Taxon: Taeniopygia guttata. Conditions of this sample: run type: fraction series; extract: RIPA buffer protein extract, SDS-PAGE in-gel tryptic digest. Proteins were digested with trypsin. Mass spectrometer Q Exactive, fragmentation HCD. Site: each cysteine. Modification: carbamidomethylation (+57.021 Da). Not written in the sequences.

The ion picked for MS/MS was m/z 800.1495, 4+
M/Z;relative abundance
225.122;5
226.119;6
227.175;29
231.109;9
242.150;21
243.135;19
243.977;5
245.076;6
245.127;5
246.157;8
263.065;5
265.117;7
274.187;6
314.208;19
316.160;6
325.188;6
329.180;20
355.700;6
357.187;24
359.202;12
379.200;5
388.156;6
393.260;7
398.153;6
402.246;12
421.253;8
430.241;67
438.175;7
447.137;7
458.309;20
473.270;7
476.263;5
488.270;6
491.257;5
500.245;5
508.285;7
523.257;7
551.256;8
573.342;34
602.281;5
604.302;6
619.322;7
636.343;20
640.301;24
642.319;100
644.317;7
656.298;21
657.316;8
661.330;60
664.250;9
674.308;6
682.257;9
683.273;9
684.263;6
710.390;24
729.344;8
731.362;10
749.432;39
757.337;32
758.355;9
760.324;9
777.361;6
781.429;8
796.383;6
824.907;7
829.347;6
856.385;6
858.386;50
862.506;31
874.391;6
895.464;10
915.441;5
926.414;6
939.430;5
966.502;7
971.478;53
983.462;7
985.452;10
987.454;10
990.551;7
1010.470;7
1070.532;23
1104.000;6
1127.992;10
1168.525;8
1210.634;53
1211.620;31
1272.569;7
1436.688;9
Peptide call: LLGHSQLIQSDEDIGDHQPFANAHDVLAR at M+1 0.75; alternatively LLGHSQLIQSDEDIGDHQ[+0.9840]PFANAHDVLAR 0.10
Deamidation and a 13C precursor both add about 1 Da.
Protein's organism: Taeniopygia guttata
Observed mass: 3196.569 Da (M+1 peak)
What each peak is for the leading candidate: 227.175 = b2, 246.157 = y2, 329.180 = internal SQL, 355.700 = y6^2+, 393.260 = a4, 421.253 = b4, 438.175 = internal GDHQ, 447.137 = internal SDED, 458.309 = y4, 508.285 = b5, 573.342 = y5, 619.322 = b6-NH3, 636.343 = b6, 661.330 = b12^2+, 710.390 = y6, 749.432 = b7, 781.429 = y7, 862.506 = b8, 895.464 = y8, 966.502 = y9, 985.452 = b18-NH3^2+, 1104.000 = y20^2+, 1210.634 = y11, 1436.688 = b13